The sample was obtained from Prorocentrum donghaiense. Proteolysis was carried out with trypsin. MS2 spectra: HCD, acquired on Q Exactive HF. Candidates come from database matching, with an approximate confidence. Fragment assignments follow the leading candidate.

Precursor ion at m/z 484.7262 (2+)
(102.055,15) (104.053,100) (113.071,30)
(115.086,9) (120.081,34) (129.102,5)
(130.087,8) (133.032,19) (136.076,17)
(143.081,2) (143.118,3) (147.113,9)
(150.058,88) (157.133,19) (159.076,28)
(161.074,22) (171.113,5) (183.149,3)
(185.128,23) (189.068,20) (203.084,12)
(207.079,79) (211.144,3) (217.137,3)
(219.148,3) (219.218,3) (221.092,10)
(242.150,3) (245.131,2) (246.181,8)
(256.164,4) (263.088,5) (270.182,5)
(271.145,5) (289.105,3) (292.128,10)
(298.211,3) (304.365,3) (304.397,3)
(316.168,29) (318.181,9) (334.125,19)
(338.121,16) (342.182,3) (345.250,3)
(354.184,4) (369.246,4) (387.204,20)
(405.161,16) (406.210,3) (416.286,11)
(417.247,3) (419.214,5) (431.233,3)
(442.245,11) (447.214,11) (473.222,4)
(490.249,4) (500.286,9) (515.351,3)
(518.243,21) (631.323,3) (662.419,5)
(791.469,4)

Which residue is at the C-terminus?
Methionine, M.

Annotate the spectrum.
{"imm(M)": 104.053, "y1": 150.058, "a2": 157.133, "b2": 185.128, "y2-H2O": 189.068, "AM internal": 203.084, "y2": 207.079, "IM-CO internal": 217.137, "IM internal": 245.131, "MM internal": 263.088, "b3": 316.168, "AMM internal": 334.125, "y3": 338.121, "AMMA internal": 405.161, "a4": 419.214, "b4": 447.214, "a5": 490.249, "b5": 518.243, "b6": 631.323}

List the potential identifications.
{"LAMMAIMGM": 0.99}

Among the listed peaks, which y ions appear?
y1, y2 and y3.

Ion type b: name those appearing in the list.
b2, b3, b4, b5 and b6.

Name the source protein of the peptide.
Uncharacterized protein (PCOR1329_LOCUS56169, A0ABN9VEE8, Prorocentrum cordatum), residues 975 to 983 (other genes whose proteins hold it: 1).